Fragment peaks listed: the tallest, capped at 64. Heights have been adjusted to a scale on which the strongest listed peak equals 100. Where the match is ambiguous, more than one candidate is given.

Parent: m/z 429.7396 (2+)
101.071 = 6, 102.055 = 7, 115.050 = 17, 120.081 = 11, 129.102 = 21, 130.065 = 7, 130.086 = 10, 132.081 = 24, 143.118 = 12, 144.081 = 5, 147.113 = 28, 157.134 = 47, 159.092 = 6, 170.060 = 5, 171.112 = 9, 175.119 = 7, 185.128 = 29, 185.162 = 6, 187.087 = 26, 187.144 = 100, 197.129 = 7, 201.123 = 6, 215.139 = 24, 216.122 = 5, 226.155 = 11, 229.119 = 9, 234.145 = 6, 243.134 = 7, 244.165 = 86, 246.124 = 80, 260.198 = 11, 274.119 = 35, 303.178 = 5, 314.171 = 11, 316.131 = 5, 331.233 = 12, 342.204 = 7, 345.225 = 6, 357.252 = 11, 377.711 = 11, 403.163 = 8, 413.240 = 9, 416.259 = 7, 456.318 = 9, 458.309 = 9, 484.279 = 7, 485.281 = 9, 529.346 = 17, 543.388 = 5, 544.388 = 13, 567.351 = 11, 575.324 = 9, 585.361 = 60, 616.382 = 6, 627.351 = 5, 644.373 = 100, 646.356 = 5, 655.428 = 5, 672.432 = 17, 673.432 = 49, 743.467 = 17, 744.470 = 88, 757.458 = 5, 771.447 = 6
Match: SWEVLPK [0.99]
Mods: none
Elemental formula: C41H63N9O11
Calculated monoisotopic mass: 857.4647 Da
Mass error: -0.1 ppm
Backbone bonds with an ion: 6 of 6
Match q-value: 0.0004
Order not fixed by the main ion series: none
What each peak is: 102.055 (imm E), 129.102 (y1-H2O), 130.086 (y1-NH3), 147.113 (y1), 159.092 (imm W), 226.155 (y2-H2O), 244.165 (y2), 246.124 (a2), 274.119 (b2), 342.204 (internal EVL), 357.252 (y3), 377.711 (y6-NH3²⁺), 403.163 (b3), 456.318 (y4), 567.351 (y5-H2O), 585.361 (y5), 771.447 (y6)

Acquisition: Cleavage enzyme: trypsin. Precursors were fragmented using HCD; instrument: Orbitrap Exploris 480.